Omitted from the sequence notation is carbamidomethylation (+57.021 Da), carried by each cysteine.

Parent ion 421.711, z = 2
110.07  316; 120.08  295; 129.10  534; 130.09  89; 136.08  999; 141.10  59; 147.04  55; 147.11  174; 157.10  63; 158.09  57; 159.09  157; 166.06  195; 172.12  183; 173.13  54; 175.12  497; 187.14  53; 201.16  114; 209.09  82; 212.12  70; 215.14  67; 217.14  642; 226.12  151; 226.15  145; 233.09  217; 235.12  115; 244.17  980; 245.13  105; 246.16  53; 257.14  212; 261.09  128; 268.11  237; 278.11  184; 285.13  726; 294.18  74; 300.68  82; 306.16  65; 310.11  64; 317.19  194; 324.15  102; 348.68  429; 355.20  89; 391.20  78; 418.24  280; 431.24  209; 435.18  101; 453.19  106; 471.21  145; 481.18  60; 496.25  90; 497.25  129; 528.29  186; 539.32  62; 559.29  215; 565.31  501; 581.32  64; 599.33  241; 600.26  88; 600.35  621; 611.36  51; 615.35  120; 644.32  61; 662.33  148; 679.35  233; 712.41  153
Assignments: 175.12 (y1 +R); 246.16 (y2 +A); 317.19 (y3 +A); 418.24 (y4 +T); 565.31 (y5 +F); 679.35 (y6 +N); 278.11 (b2 +YN); 158.09 (y1-NH3); 662.33 (y6-NH3); 261.09 (b2-NH3); 391.20 (internal FTAA); 120.08 (imm. F); 136.08 (imm. Y)
Interpretation: YNFTAAR (0.99)
Modified residues: none; Formula: C38H55N11O11; Theoretical neutral mass: 841.4083 Da; Explained intensity: 28%; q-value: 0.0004; Species: Phaffia rhodozyma

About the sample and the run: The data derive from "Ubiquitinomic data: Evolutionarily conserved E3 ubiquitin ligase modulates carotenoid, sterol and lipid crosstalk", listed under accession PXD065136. In terms of species, the sample is from Phaffia rhodozyma. Sample conditions: strain: CBS 6938; material: cells; time: 12 h culture; extract: K-ε-GG ubiquitin remnant peptide enrichment. The peptides come from proteins digested with trypsin. Fragmentation: HCD; instrument: Q Exactive HF-X.